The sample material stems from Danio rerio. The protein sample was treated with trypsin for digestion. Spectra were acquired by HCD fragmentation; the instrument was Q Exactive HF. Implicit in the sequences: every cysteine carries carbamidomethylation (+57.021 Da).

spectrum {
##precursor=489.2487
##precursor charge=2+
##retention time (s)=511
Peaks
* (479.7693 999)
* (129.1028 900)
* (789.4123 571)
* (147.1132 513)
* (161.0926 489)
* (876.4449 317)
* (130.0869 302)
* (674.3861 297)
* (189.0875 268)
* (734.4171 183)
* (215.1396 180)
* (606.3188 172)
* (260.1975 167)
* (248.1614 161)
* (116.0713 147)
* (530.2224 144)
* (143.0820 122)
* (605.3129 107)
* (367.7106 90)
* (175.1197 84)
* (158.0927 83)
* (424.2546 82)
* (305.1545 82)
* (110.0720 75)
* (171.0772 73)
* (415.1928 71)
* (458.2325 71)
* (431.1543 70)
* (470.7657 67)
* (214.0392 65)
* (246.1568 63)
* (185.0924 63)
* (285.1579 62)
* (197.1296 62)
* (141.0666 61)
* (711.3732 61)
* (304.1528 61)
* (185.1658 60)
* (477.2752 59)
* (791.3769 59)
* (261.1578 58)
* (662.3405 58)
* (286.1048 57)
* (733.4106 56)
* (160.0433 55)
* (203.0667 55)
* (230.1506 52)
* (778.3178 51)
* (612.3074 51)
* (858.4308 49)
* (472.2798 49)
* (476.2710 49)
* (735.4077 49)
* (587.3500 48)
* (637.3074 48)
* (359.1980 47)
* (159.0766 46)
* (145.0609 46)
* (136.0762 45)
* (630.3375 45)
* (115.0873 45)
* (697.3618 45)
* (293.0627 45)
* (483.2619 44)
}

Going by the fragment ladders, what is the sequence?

The precursor at m/z 489.2487 with charge 2+ has a neutral mass of 976.483 Da.

Starting from water plus a proton (19.018), the y series reads from the C-terminus:
y1 147.1132: +128.0954 = K
y2 260.1975: +113.0843 = L/I
y(n) 587.3500: +327.1525 = an unresolved gap
y(n) 674.3861: +87.0361 = S
y(n) 789.4123: +115.0262 = D
y(n) 876.4449: +87.0326 = S
MH+ - last y ion: 101.05 = T

What the steps support is TSDS{327.1525}LK; they leave the rest open. Mass does not tell L from I, so L stands for either.

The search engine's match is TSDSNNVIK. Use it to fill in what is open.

327.1525: NNV, 327.154 by calculation
Whole peptide: calculated 976.483 Da, measured 976.483.

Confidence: 99%
Assigned peaks: y1-H2O at 129.1028 | y1-NH3 at 130.0869 | y1 at 147.1132 | a2 at 161.0926 | b2-H2O at 171.0772 | b2 at 189.0875 | y2 at 260.1975 | b3-H2O at 286.1048 | internal SNNV at 415.1928 | internal DSNN at 431.1543 | y5 at 587.3500 | y6 at 674.3861 | y7 at 789.4123 | y8-H2O at 858.4308 | y8 at 876.4449